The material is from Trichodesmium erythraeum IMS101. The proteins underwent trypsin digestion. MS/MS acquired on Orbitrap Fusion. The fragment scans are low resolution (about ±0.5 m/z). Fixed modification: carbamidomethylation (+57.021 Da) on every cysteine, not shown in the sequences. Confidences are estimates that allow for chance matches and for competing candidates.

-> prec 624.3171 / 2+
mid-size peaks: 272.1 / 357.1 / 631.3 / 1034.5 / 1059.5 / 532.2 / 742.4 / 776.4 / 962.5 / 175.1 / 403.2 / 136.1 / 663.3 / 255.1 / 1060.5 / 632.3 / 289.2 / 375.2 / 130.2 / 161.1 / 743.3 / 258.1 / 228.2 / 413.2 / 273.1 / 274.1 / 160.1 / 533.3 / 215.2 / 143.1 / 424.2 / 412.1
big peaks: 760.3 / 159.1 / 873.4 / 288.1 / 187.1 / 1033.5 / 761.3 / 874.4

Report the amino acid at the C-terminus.
Arginine [R].

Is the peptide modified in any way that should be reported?
No.

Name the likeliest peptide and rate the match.
TSWIEVEDLR
Certainty: 99%
Other possibilities: none

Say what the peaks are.
y6 (760.3) | W immonium (159.1) | y7 (873.4) | y2 (288.1) | y6 iso1 (761.3) | y7 iso1 (874.4) | b3-H2O (357.1) | y5 (631.3) | y8 (1059.5) | y4 (532.2) | y6-H2O (742.4) | y1 (175.1) | y3 (403.2) | y8 iso1 (1060.5) | y5 iso1 (632.3) | b3 (375.2) | a2 (161.1) | y4 iso1 (533.3)